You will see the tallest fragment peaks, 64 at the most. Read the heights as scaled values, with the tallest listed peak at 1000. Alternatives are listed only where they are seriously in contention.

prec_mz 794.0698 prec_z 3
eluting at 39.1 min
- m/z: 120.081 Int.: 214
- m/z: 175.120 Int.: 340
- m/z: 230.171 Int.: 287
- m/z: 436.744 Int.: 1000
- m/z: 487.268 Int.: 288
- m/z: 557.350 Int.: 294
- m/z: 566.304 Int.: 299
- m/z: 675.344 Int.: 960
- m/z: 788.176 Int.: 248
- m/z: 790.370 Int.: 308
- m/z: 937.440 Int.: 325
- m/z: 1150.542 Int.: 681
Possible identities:
1) [TMT6plex]-RGTGGVDTASVGGVFDISNADR - probable, 90%
Mods: a TMT 6/10/11-plex tag on the N-terminus
Calculated monoisotopic mass: 2379.1982 Da
Mass error: -4.4 ppm
Matched intensity: 90%
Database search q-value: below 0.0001
Residues whose order the peaks leave open: R1-D7, A9-S10, G12-V14, I17-D21
Fragment matches:
- m/z: 120.081 Int.: 214 = imm. F
- m/z: 175.120 Int.: 340 = y1
- m/z: 230.171 Int.: 287 = intact tag
- m/z: 436.744 Int.: 1000 = b7^2
- m/z: 487.268 Int.: 288 = b8^2
- m/z: 557.350 Int.: 294 = unassigned
- m/z: 566.304 Int.: 299 = b10^2
- m/z: 675.344 Int.: 960 = y6
- m/z: 788.176 Int.: 248 = unassigned
- m/z: 790.370 Int.: 308 = y7
- m/z: 937.440 Int.: 325 = y8
- m/z: 1150.542 Int.: 681 = y11

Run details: Derived from Danio rerio. Experimental condition: material: testis; time: 21 days exposure. Peptides were produced with trypsin as the protease. The mass spectrometer was Q Exactive.